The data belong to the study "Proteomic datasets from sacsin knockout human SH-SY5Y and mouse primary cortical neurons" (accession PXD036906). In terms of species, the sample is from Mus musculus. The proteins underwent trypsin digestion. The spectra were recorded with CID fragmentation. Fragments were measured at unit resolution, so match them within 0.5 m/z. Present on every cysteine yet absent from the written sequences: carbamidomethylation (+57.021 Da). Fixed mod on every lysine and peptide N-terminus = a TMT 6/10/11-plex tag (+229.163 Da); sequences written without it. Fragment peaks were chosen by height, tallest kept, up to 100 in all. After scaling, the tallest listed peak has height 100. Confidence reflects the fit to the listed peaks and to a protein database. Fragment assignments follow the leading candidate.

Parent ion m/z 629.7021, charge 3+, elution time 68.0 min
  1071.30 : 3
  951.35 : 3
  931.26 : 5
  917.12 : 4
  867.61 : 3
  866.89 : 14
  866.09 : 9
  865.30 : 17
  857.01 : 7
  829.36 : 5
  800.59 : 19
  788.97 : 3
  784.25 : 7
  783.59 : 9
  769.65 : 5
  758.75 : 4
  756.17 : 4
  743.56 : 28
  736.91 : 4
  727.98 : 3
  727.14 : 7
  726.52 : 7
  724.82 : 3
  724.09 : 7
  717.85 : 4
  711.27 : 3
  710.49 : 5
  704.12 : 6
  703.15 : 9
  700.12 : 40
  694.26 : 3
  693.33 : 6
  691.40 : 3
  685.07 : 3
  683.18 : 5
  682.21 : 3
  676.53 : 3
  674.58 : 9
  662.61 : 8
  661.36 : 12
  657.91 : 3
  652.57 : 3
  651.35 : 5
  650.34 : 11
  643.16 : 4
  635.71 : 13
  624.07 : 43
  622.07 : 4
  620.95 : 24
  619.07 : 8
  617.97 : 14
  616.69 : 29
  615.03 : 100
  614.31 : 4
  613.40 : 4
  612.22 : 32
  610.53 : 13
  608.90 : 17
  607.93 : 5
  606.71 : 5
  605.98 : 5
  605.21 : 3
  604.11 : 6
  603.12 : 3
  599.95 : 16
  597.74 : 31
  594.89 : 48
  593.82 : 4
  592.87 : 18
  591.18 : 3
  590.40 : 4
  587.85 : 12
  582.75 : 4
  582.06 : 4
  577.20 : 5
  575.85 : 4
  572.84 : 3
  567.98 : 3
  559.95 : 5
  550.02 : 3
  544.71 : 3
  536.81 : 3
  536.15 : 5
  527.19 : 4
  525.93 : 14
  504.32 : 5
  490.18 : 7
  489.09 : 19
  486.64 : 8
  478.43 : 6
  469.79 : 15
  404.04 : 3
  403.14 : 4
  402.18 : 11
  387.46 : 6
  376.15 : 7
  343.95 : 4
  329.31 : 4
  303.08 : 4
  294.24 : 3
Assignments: [(525.93, "b5++"), (661.36, "b8++ +IGT"), (800.59, "b10++ +MF"), (650.34, "y5-NH3"), (624.07, "precursor-H2O+++"), (651.35, "y5-NH3 iso1")]
Likeliest peptide: KVSYNIGTMFLR (98%)
Molecular formula: C81[13C]8H145N19[15N]2O21S
Theoretical neutral mass: 1886.0854 Da
Explained intensity: 11%
Cleavages seen: 3 of 11
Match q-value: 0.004
Precursor neutral mass: 1886.084 Da
Order not fixed by the main ion series: K1-N5, I6-T8, M9-F10, L11-R12